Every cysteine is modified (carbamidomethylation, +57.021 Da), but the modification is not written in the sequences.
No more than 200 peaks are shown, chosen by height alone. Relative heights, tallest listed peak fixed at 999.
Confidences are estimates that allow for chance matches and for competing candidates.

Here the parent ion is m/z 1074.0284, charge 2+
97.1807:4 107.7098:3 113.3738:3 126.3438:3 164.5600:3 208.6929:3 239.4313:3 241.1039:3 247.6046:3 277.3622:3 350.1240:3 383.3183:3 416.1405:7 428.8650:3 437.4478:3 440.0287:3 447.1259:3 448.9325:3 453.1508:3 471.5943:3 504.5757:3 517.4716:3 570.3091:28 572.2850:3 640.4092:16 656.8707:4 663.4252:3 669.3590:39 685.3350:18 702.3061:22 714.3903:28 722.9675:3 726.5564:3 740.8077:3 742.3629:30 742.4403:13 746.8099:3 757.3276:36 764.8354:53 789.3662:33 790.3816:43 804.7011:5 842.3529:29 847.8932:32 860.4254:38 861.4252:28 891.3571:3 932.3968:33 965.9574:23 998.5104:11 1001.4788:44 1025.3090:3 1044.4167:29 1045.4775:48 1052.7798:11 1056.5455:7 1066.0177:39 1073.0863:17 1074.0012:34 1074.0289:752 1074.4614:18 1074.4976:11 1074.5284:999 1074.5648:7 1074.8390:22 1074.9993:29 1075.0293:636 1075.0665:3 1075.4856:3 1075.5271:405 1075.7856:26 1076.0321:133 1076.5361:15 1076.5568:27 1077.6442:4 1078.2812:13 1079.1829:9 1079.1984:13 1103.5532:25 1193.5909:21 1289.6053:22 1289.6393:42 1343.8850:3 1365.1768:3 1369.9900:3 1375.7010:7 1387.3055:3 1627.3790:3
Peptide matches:
1) IDLLDDSCIKNEEAEALAK	probable, 90%
PTMs: only the fixed ones; Elemental formula: C90H151N23O35S; Calculated mass: 2146.0464 Da; Measured neutral mass: 2146.042 Da
Peak labels:
  570.3091 b5
  685.3350 b6
  764.8354 b13-17(2+)
  789.3662 y14(2+)
  860.4254 y8
  861.4252 y8 iso1
  932.3968 b8
  1045.4775 b9
  1074.0289 parent(2+)
  1074.5284 parent(2+) iso1

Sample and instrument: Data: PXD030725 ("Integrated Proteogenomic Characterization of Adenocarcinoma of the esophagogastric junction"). Taxon: Homo sapiens. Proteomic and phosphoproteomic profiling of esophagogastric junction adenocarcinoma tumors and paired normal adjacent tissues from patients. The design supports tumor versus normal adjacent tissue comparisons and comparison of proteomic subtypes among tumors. Experimental condition: material: esophagogastric junction tissue. Digestion: trypsin. Measurements were performed with autoflex as the instrument.